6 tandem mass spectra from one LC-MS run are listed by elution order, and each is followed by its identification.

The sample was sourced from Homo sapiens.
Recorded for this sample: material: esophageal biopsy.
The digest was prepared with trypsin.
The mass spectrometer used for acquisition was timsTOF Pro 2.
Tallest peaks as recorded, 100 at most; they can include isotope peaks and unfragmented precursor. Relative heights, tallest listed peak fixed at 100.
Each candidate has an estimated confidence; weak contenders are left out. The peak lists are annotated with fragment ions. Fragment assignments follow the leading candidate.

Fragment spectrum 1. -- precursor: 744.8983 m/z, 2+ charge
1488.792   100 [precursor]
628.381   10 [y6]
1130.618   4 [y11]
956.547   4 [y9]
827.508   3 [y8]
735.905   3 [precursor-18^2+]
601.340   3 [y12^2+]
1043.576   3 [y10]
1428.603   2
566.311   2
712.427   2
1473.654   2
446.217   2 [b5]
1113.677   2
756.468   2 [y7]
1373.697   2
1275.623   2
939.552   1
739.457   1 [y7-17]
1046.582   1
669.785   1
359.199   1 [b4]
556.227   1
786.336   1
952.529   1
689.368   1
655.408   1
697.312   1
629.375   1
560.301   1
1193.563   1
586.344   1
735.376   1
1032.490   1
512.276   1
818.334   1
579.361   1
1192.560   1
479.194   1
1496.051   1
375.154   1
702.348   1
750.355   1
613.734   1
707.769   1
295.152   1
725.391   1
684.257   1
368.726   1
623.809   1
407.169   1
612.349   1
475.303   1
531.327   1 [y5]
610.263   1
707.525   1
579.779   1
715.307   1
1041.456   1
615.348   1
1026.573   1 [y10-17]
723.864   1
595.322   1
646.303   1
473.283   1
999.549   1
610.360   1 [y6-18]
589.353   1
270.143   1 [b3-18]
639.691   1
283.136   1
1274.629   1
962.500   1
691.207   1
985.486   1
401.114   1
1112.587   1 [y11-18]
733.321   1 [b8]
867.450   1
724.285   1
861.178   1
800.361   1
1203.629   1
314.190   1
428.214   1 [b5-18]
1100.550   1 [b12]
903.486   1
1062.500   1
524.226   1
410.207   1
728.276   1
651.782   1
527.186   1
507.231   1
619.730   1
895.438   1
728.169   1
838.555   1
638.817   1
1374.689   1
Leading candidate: STVASSEAKPAATIR
Match probability: 99%
Backbone bonds with an ion: 9 of 14; Taxon: Homo sapiens; Order not shown by the fragments: S1-V3, T13-R15

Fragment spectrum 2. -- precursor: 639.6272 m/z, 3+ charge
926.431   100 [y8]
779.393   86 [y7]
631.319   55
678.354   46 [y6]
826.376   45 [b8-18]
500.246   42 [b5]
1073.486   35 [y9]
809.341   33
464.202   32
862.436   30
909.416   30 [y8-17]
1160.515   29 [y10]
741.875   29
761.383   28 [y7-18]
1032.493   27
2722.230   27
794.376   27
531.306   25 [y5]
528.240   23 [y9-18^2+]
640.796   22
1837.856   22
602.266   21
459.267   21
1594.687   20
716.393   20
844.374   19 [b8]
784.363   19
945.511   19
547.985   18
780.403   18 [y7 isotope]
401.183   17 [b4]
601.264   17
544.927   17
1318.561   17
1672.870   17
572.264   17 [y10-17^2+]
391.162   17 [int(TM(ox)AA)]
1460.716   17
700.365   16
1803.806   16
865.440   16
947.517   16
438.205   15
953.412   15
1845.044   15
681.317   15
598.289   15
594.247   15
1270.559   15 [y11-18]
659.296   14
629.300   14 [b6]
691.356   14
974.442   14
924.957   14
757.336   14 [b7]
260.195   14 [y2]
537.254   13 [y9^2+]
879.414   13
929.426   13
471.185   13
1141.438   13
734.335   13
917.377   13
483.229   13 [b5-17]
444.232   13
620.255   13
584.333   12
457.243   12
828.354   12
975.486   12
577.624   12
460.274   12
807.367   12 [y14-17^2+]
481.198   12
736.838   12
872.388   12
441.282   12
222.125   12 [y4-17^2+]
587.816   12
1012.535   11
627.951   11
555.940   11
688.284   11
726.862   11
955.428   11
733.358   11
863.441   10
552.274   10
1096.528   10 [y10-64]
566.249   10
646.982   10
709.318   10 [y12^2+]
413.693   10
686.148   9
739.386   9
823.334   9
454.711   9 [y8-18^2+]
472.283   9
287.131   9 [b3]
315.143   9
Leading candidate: NATNVEQSFM(ox)TM(ox)AAEIK
Match probability: 99%
Backbone bonds with an ion: 11 of 16; Taxon: Homo sapiens; Order not shown by the fragments: N1-T3, A13-E15, I16-K17

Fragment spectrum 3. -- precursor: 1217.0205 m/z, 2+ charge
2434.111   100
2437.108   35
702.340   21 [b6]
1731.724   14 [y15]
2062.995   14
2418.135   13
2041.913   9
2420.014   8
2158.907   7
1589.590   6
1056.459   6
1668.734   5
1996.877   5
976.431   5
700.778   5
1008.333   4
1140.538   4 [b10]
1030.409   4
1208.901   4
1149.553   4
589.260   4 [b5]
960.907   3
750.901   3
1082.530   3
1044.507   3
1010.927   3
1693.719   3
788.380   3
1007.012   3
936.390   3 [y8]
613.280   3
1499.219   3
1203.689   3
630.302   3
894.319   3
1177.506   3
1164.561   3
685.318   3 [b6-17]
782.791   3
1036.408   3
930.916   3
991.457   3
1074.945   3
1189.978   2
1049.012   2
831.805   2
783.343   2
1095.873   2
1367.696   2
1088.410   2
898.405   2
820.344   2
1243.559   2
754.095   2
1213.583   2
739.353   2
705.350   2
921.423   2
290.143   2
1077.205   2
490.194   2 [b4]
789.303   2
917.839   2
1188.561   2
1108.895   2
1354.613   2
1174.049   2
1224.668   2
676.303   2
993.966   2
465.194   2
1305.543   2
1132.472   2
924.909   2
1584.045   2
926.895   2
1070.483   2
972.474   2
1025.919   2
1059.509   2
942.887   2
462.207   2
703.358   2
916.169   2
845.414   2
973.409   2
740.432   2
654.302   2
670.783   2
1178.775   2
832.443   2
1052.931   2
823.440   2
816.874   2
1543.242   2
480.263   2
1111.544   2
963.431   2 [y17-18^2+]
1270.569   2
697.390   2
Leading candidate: NYDPVLPPM(ox)PEDIDDEEDSVK
Match probability: 90%
Backbone bonds with an ion: 5 of 20; Taxon: Homo sapiens; Order not shown by the fragments: N1-P4, P7-P10, E11-I13, D14-K21

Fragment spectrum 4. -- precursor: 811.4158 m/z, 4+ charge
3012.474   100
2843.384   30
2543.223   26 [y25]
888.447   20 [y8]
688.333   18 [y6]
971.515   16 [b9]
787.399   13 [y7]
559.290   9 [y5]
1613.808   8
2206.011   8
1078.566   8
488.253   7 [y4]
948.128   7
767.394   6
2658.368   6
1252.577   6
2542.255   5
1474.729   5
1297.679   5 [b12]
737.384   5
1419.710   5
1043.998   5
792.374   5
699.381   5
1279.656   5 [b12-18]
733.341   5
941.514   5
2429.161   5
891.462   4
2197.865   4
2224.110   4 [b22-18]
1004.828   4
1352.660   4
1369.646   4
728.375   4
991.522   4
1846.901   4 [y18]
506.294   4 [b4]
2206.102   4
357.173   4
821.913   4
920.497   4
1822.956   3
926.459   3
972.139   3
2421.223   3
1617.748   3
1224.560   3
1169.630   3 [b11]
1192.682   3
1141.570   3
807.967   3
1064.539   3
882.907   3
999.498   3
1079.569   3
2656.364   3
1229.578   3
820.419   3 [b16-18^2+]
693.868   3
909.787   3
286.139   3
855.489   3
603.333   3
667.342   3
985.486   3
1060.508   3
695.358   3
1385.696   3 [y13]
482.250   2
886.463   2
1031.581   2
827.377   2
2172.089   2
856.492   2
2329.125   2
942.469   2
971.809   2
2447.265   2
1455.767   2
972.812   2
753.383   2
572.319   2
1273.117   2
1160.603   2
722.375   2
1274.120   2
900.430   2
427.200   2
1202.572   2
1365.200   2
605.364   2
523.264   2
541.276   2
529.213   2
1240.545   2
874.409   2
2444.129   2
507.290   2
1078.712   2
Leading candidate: KYTLPPGVDPTQVSSSLSPEGTLTVEAPM(ox)PK
Match probability: 90%
Backbone bonds with an ion: 12 of 30; Taxon: Homo sapiens; Order not shown by the fragments: K1-L4, G7-D9, P10-T11, S14-S18, P19-L23, P28-K31

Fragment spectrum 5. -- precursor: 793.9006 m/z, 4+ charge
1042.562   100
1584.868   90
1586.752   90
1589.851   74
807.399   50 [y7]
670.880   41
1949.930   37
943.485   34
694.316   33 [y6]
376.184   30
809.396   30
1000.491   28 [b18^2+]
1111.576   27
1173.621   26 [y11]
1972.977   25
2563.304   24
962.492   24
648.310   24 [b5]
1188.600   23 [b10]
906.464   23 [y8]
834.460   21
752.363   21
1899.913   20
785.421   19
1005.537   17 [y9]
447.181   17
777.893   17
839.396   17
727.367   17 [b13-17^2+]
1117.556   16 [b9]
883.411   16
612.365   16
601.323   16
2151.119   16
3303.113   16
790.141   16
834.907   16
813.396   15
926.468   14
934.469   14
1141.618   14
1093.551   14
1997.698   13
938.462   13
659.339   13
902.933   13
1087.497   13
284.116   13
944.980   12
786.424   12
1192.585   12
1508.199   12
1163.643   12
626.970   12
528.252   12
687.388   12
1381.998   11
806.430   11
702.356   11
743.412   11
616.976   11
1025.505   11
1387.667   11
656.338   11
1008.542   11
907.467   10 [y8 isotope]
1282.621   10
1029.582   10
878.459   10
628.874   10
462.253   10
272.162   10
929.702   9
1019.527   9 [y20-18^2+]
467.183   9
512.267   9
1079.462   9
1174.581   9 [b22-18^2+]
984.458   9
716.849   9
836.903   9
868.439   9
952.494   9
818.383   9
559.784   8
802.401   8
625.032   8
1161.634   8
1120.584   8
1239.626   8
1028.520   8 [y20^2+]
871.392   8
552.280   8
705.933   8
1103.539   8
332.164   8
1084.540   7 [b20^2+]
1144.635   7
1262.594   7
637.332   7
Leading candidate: AYYHLLEQVAPKGDEEGVPAVVIDM(ox)SGLR
Match probability: 90%
Backbone bonds with an ion: 8 of 28; Taxon: Homo sapiens; Order not shown by the fragments: A1-L5, L6-V9, P11-V18, P19-A20, D24-R29

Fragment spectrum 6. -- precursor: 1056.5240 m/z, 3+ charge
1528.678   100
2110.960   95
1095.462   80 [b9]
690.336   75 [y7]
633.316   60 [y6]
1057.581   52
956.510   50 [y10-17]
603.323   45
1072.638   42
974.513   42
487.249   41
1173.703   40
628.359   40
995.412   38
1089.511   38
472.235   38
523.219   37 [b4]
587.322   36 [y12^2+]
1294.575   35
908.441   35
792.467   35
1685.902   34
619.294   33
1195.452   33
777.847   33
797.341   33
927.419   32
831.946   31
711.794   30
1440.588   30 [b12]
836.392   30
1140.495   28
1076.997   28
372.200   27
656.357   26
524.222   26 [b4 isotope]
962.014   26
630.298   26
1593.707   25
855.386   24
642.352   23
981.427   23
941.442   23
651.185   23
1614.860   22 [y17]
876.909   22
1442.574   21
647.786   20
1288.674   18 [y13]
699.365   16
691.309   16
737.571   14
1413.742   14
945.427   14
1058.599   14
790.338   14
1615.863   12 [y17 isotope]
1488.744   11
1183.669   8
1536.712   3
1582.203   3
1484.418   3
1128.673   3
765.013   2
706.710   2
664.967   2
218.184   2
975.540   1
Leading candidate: VFEM(ox)IESQDPTM(ox)IGVAVDTVGILGSNVEGK
Match probability: 90%
Backbone bonds with an ion: 8 of 29; Taxon: Homo sapiens; Order not shown by the fragments: V1-M4, I5-D9, P10-M12, G14-V17, T19-L23, S25-K30